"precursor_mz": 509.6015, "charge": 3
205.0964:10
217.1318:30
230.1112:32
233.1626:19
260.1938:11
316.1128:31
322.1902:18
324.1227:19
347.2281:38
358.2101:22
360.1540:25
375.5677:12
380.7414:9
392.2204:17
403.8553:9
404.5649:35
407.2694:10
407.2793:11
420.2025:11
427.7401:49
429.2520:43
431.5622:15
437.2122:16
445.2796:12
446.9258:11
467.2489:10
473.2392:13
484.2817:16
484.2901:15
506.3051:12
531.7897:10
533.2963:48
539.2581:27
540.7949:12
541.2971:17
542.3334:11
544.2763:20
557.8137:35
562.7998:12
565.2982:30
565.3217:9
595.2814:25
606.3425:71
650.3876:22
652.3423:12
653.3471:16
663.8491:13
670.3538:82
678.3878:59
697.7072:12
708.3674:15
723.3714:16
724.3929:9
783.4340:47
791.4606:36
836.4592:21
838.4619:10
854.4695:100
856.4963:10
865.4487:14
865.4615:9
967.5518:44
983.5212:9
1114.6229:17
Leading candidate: AEDPFIAIHADSKL
Confidence: almost certain
Mods: none
Chemical formula: C69H107N17O22
Share of listed intensity explained: 56%
Bond coverage: 10 of 13
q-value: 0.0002
Observed mass: 1525.783 Da
Order taken from the database: A1-E2, A10-D11, K13-L14
Marked peaks: 260.1938: y2, 316.1128: b3, 347.2281: y3, 358.2101: int. PFI, 360.1540: int. DPF, 392.2204: y7^2, 404.5649: y11^3, 427.7401: y8^2, 429.2520: int. PFIA, 437.2122: int. IHAD, 445.2796: int. FIAI, 473.2392: int. DPFI, 484.2817: y9^2, 533.2963: y5, 542.3334: int. PFIAI, 557.8137: y10^2, 606.3425: y11^2, 652.3423: y6-H2O, 663.8491: y12^2, 670.3538: y6, 783.4340: y7, 836.4592: y8-H2O, 854.4695: y8, 967.5518: y9, 1114.6229: y10

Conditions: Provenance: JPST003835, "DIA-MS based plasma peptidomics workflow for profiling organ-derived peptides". Sample source (organism): Mus musculus. Sample details: material: pancreas; extract: endogenous peptide extract. Enzyme: none (no digestion step). The mass spectrometer used for acquisition was timsTOF HT.